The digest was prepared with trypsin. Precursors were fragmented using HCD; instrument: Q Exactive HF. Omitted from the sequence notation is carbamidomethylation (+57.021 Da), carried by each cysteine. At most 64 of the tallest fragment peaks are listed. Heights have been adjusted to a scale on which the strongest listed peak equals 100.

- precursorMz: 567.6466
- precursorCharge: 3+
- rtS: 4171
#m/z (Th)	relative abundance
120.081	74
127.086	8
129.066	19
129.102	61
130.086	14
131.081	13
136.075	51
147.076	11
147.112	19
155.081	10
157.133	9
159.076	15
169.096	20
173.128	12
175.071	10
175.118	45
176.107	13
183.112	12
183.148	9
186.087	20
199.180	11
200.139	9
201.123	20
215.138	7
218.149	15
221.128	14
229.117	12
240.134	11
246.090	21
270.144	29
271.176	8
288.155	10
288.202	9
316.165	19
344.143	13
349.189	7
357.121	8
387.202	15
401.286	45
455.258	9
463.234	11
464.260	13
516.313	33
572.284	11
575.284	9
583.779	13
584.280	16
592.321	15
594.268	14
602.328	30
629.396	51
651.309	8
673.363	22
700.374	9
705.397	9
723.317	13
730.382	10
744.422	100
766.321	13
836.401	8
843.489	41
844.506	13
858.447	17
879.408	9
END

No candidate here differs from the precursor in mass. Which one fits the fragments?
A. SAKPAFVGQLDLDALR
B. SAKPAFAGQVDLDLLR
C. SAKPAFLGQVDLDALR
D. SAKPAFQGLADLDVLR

Final answer: B, SAKPAFAGQVDLDLLR. Matched b and y ion counts: 5 for A, 13 for B, 5 for C and 6 for D.

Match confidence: near certain, 99%
Ion assignments: y6+ = 744.422; Imm-F = 120.081; y5+ = 629.396; y3+ = 401.286; y1+ = 175.118; y7+ = 843.489; y4+ = 516.313; b6+ = 602.328; b3-NH3+ = 270.144; b7+ = 673.363; DL-CO internal = 201.123; PA internal = 169.096; GQ internal = 186.087; AG internal = 129.066; PAF internal = 316.165; b9+ = 858.447; PAFA internal = 387.202; b2+ = 159.076; a2+ = 131.081; DLD internal = 344.143; DL internal = 229.117; PAFAGQ internal = 572.284; b8+ = 730.382; AK internal = 200.139; y2+ = 288.202; b5+ = 455.258; y2-NH3+ = 271.176
Probably mixed in: SSLLGFHTHADYVLEMNMAK (4+, m/z 566.77): y1+ = 147.112; b2+ = 175.071; y2+ = 218.149; b3+ = 288.155; y3+ = 349.189; y4+ = 463.234; y5+ = 594.268; y6+ = 723.317; y7+ = 836.401